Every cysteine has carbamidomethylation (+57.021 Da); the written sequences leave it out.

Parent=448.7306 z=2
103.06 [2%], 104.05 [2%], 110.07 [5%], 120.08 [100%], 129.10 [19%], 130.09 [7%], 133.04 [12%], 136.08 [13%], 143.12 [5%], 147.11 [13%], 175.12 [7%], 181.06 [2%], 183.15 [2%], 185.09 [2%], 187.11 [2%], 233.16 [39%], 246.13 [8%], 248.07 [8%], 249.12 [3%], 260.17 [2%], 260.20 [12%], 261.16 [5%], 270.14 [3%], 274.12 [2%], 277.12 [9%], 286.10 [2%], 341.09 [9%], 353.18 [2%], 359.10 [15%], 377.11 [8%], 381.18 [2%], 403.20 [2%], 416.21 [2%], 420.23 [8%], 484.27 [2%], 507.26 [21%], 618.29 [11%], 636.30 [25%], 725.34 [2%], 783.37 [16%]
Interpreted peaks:
- 120.08: imm F
- 129.10: y1-H2O
- 130.09: y1-NH3
- 133.04: imm C(cam)
- 147.11: y1
- 233.16: a2
- 246.13: internal CL-CO
- 248.07: internal SC
- 249.12: internal FE-CO
- 260.20: y2
- 261.16: b2
- 274.12: internal CL
- 277.12: internal FE
- 359.10: internal ESC-H2O
- 377.11: internal ESC
- 403.20: y3-NH3
- 420.23: y3
- 507.26: y4
- 618.29: y5-H2O
- 636.30: y5
- 783.37: y6
Candidate: LFESCLK [firm]
Molecular formula: C40H65N9O12S; Error: -0.8 ppm; Matched intensity: 84%; Backbone bonds with an ion: 6 of 6; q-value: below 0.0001; Organism: Neurospora crassa

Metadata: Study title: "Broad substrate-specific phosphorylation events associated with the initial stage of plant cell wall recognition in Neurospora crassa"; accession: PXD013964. This sample is of Neurospora crassa origin. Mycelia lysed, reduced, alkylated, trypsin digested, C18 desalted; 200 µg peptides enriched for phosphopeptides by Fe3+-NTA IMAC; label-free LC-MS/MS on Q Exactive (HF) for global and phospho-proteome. Conditions of this sample: strain: FGSC 2489; genotype: wild type; medium: Vogel's salts, pre-grown on 2% sucrose; treatment: D-galacturonic acid + L-rhamnose; dose: 1 mM each; time: 2 minute. Digest: trypsin.